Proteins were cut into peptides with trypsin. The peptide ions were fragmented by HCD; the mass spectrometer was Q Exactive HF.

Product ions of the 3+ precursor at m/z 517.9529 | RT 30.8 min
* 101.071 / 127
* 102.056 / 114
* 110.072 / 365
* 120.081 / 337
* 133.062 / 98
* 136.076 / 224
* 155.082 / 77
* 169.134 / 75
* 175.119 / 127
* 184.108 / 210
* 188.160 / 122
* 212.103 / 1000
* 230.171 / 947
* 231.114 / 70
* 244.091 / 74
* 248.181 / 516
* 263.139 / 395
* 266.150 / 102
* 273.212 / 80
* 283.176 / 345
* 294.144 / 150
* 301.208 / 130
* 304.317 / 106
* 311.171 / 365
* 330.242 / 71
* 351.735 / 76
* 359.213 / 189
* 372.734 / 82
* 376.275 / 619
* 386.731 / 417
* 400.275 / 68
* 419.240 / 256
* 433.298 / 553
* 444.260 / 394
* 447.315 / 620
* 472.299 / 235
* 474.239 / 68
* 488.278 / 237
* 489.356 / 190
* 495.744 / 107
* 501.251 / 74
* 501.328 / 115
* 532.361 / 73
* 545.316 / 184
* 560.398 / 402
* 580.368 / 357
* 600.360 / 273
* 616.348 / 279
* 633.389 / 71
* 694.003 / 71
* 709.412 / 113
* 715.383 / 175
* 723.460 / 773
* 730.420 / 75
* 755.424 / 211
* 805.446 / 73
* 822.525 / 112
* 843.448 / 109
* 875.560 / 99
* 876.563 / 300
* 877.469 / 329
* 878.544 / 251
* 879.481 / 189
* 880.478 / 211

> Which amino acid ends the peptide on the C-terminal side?
K = lysine.

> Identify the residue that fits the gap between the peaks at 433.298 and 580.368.
Peak-to-peak difference 147.070; matches phenylalanine (F), residue mass 147.068.

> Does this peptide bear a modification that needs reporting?
Yes (a TMT 6/10/11-plex tag on the N-terminus and a TMT 6/10/11-plex tag on K9).

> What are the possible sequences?
(+229.16)-ELQDQEFGK(+229.16) (prob. 99%)

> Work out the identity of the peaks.
mz,ion
376.275,y1
433.298,y2
580.368,y3
709.412,y4
419.240,y5++
359.213,b1
472.299,b2
600.360,b3
715.383,b4
843.448,b5
101.071,Imm-Q
102.056,Imm-E
120.081,Imm-F
230.171,cleaved tag

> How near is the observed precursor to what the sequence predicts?
With a calculated m/z of 517.9521, the error comes to +1.4 ppm.

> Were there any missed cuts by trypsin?
The peptide contains none.

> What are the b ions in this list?
b1, b2, b3, b4 and b5.

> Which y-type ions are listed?
y1, y2, y3, y4 and y5.